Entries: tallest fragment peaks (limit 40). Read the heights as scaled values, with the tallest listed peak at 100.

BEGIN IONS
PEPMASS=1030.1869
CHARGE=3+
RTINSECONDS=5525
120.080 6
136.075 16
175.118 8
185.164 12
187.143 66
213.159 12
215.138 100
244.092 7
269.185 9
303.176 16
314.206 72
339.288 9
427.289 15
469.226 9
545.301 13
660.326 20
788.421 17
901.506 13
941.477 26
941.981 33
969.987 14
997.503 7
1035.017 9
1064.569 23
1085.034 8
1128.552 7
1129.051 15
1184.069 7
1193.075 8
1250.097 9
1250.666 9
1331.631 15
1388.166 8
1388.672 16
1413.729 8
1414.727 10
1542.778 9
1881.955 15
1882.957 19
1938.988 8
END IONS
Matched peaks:
136.075: Imm-Y
175.118: y1
185.164: int LV-CO
187.143: a2
213.159: int LV
215.138: b2
244.092: int DQ
303.176: y2
314.206: b3
427.289: b4
469.226: int PLEE
545.301: y4
660.326: y5
788.421: y6
901.506: y7
941.477: y15^2
941.981: y15^2+i
1064.569: y8
1085.034: y17^2
1128.552: y18^2
1129.051: y18^2+i
1184.069: y19-NH3^2
1250.097: y20^2
1250.666: y10
1331.631: y21^2
1388.166: y22^2
1388.672: y22^2+i
1413.729: y11
1414.727: y11+i
1542.778: y12
1881.955: y15
1882.957: y15+i
First choice: TLVLYDQSTE[+57.0215]PLEEYSVYLKDLEQR, low, 55%; alternatively TLVLYDQSTEPLE[+57.0215]EYSVYLKDLEQR, very low, 15%; alternatively none of these, very low, 30%
The doubt is over which residue is modified.

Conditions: Sampled organism(s): Saccharomyces cerevisiae. The study compares the two isoforms of the yeast oligosaccharyltransferase complex, containing either Ost3p or Ost6p, purified from engineered strains that express only one isoform. Mass spectrometry of the purified complexes measured glycosylation site occupancy (after EndoH treatment) and site-specific glycan profiles on the complex glycoproteins Stt3p, Wbp1p and Ost1p. Kinetic assays with synthetic peptides and lipid-linked oligosaccharides were done separately by UPLC. Experimental condition: strain: BY4742 derivative; material: purified oligosaccharyltransferase complex; genotype: OST3 complex only (ost6 deletion, OST3 overexpression, OST4-1D4 tag); extract: tryptic peptides, EndoH deglycosylated. Cleaved with trypsin. Note that the data were acquired on Q Exactive with HCD fragmentation.